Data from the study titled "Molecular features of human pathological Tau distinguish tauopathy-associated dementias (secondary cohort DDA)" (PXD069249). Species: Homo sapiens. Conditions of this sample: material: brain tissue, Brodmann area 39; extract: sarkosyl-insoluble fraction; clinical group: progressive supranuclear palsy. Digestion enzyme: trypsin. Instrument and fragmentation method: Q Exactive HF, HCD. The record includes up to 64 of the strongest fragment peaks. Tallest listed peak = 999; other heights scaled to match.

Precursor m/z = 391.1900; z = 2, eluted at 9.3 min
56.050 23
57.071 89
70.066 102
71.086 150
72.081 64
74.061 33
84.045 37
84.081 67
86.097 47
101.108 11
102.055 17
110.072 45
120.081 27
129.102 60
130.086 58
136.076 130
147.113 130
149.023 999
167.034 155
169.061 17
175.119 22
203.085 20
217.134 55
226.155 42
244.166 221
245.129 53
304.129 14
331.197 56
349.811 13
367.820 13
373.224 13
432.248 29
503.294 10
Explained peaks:
- 70.066: P immonium
- 74.061: T immonium
- 84.045: E-H2O immonium
- 84.081: K-NH3 immonium
- 101.108: K immonium
- 102.055: a1
- 129.102: y1-H2O
- 130.086: y1-NH3
- 136.076: Y immonium
- 147.113: y1
- 169.061: b2-H2O
- 226.155: y2-H2O
- 244.166: y2
- 331.197: y3
- 432.248: y4
Top candidate: EGYTSPK
Match probability: 0.99
Mods: none; Molecular formula: C34H52N8O13; Calculated mass: 780.3654 Da; Mass error: +0.1 ppm; Matched intensity: 36%; Bond coverage: 4 of 6; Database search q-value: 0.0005; Source protein: Prolyl endopeptidase (PREP, P48147); Measured neutral mass: 780.365 Da; Order not fixed by the main ion series: E1-Y3